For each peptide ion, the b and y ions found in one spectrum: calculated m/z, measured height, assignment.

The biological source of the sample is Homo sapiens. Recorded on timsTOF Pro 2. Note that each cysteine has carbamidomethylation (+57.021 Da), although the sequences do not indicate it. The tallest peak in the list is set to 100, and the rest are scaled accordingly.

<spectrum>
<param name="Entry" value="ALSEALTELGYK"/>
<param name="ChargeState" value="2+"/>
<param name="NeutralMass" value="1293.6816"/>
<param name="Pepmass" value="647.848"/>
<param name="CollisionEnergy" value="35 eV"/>
<mz>367.198 401.203 472.240 480.282 609.324 710.372 823.456 894.493 1023.536 1110.568 1223.652</mz>
<intensity>35 71 18 77 47 24 34 53 50 100 38</intensity>
<annotation>"y3" "b4" "b5" "y4" "y5" "y6" "y7" "y8" "y9" "y10" "y11"</annotation>
</spectrum>

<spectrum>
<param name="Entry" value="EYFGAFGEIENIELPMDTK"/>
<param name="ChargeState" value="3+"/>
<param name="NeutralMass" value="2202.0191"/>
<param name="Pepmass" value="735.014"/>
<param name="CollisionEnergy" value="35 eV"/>
<mz>293.113 296.144 352.686 363.187 440.182 494.228 497.203 568.240 591.281 651.834 704.365 772.330 833.407 901.373 946.491 1014.457 1037.495 1060.534 1143.499 1189.577 1257.542</mz>
<intensity>28 60 73 39 32 40 11 46 100 64 38 30 55 13 5 27 39 30 13 38 33</intensity>
<annotation>"b2" "y5++" "y6++" "y3" "b3" "y4" "b4" "b5" "y5" "y11++" "y6" "b7" "y7" "b8" "y8" "b9" "y18++" "y9" "b10" "y10" "b11"</annotation>
</spectrum>

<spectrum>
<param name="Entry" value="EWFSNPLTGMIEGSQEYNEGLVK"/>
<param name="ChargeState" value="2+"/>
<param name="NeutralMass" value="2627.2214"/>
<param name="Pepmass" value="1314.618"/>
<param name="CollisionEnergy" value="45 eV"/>
<mz>664.273 822.436 975.457 1223.590 1276.603</mz>
<intensity>97 89 50 100 40</intensity>
<annotation>"b5" "y7" "b8" "y11" "b11"</annotation>
</spectrum>

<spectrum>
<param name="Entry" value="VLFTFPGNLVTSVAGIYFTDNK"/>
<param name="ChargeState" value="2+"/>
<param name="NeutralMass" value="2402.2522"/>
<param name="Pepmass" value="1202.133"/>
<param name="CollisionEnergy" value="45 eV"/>
<mz>376.183 608.344 624.299 762.419 787.362 876.461 957.468 1028.505 1276.694</mz>
<intensity>73 63 77 61 78 63 70 100 46</intensity>
<annotation>"y3" "b5" "y5" "b7" "y6" "b8" "y8" "y9" "b12"</annotation>
</spectrum>

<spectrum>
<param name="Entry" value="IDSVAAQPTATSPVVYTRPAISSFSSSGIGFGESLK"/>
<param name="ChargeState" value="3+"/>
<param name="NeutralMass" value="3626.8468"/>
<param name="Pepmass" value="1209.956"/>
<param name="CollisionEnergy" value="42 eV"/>
<mz>415.219 486.256 533.293 557.293 685.352 737.383 782.404 907.488 1142.569 1145.589 1287.166 1337.690 1437.758 1472.259 1474.754 1571.806</mz>
<intensity>40 66 29 41 100 31 44 15 8 40 40 20 28 32 16 47</intensity>
<annotation>"b4" "b5" "y5" "b6" "b7" "y7" "b8" "y9" "b12" "y22++" "y25++" "y26++" "b15" "y29++" "b30++" "y31++"</annotation>
</spectrum>

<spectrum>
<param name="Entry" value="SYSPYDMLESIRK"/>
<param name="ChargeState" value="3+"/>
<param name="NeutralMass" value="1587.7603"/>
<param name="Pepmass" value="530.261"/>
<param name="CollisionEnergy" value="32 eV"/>
<mz>303.214 503.330 577.797 626.324 632.373 669.840 745.457 876.497 991.524 1154.587 1251.640</mz>
<intensity>27 32 40 42 100 57 54 55 33 6 40</intensity>
<annotation>"y2" "y4" "y9++" "y10++" "y5" "y11++" "y6" "y7" "y8" "y9" "y10"</annotation>
</spectrum>

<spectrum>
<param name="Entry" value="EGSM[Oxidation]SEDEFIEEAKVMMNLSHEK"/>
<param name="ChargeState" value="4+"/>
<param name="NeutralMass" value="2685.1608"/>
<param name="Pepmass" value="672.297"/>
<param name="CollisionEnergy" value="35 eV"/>
<mz>276.155 413.214 500.246 644.331 903.450 1028.351 1088.523 1141.435 1287.655</mz>
<intensity>92 72 84 100 57 43 62 23 26</intensity>
<annotation>"y2" "y3" "y4" "y11++" "y15++" "b9" "y9" "b10" "y11"</annotation>
</spectrum>

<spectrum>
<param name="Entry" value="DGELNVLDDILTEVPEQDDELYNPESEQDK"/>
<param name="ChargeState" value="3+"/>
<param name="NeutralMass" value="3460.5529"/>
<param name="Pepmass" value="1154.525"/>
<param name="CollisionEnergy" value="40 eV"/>
<mz>415.182 416.688 519.241 529.225 606.273 611.783 628.294 741.378 832.368 855.360 856.405 946.411 968.408 971.432 1017.942 1082.464 1084.516 1109.475 1132.988 1189.530 1197.600 1222.559 1298.647 1351.601 1361.099 1417.641 1427.690 1524.196 1526.758 1581.655</mz>
<intensity>53 79 48 27 48 46 47 31 63 58 43 48 94 8 100 65 40 46 60 54 36 52 27 10 29 44 39 45 48 35</intensity>
<annotation>"b4" "y7++" "y4" "b5" "y5" "y10++" "b6" "b7" "y7" "y14++" "b8" "y8" "y16++" "b9" "y17++" "y18++" "b10" "y9" "y19++" "y20++" "b11" "y10" "b12" "y11" "y23++" "y24++" "b13" "y26++" "b14" "y13"</annotation>
</spectrum>

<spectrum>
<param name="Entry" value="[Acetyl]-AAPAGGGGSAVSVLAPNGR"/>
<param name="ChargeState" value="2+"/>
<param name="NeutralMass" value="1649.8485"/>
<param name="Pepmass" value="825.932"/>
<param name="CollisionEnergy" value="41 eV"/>
<mz>282.145 353.182 410.203 443.236 467.225 514.273 524.246 627.357 668.300 726.426 739.337 813.458 838.405 912.526 925.437 983.563 1070.595 1137.590 1184.638 1241.660 1298.681 1466.771</mz>
<intensity>59 45 59 100 22 69 17 32 47 61 56 55 40 18 47 43 44 38 36 41 47 37</intensity>
<annotation>"b3" "b4" "b5" "y4" "b6" "y5" "b7" "y6" "b9" "y7" "b10" "y8" "b11" "y9" "b12" "y10" "y11" "b14" "y13" "y14" "y15" "y17"</annotation>
</spectrum>

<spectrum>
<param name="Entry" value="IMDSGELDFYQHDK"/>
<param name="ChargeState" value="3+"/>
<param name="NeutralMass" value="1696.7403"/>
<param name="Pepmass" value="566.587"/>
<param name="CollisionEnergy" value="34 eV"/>
<mz>399.199 527.257 690.321 727.315 837.389 952.416 1065.500 1194.543 1251.564 1453.623</mz>
<intensity>35 60 100 85 95 79 97 37 87 16</intensity>
<annotation>"y3" "y4" "y5" "y12++" "y6" "y7" "y8" "y9" "y10" "y12"</annotation>
</spectrum>

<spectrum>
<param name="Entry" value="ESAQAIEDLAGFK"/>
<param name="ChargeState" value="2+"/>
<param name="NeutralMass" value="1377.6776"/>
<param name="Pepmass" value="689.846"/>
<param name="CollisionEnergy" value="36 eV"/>
<mz>288.119 294.181 351.203 416.178 422.240 487.215 535.324 600.299 650.351 729.341 779.393 892.477 963.515 1091.573 1162.610 1249.642</mz>
<intensity>61 46 47 86 76 59 50 31 95 40 95 80 100 15 20 31</intensity>
<annotation>"b3" "y2" "y3" "b4" "y4" "b5" "y5" "b6" "y6" "b7" "y7" "y8" "y9" "y10" "y11" "y12"</annotation>
</spectrum>